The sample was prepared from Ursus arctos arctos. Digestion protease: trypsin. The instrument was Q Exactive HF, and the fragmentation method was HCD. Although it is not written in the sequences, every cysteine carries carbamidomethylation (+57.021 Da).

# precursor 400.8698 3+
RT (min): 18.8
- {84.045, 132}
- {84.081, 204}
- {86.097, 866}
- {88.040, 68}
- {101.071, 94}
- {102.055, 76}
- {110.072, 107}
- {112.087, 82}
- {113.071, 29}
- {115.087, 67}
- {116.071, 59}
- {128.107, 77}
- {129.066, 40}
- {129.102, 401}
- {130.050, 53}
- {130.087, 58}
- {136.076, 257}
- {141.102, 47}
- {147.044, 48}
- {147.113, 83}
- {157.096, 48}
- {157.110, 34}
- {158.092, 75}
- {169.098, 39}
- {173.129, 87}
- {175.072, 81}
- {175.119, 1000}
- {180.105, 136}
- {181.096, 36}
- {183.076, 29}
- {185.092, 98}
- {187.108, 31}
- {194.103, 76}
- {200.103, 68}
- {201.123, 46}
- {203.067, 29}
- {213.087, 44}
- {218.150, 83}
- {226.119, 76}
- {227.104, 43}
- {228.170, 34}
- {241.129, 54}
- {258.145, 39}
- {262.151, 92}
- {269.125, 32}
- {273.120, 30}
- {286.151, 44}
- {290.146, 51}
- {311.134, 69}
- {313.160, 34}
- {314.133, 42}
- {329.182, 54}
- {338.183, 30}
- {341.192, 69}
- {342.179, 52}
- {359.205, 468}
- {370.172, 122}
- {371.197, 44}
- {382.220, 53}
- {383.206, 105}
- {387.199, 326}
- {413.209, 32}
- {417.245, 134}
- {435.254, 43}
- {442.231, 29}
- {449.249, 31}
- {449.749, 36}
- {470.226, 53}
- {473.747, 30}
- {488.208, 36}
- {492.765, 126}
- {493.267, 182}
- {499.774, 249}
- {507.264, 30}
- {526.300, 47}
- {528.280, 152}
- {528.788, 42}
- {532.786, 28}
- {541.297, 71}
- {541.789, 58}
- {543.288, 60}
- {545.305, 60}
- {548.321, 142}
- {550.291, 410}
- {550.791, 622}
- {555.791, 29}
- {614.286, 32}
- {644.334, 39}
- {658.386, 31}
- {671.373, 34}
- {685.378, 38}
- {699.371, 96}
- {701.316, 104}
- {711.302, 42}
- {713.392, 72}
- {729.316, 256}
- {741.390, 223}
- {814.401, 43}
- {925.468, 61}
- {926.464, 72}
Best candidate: DSTRPSGIPDR
Confidence: secure, 99%
Formula: C48H81N17O19; Mass error: -1.6 ppm; Explained intensity: 35%; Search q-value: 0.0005; Order taken from the database: S6-G7
Fragment assignments: 86.10 imm(L/I), 88.04 a1, 112.09 imm(R-NH3), 157.11 y1-H2O, 158.09 y1-NH3, 175.07 a2, 175.12 y1, 194.10 y3++, 203.07 b2, 258.15 internal-SGI, 273.12 y2-NH3, 290.15 y2, 341.19 internal-RPS, 370.17 y3-NH3, 371.20 y7++, 387.20 y3, 449.25 y8++, 499.77 y9++, 543.29 y10++, 644.33 y6, 701.32 b7, 741.39 y7, 814.40 b8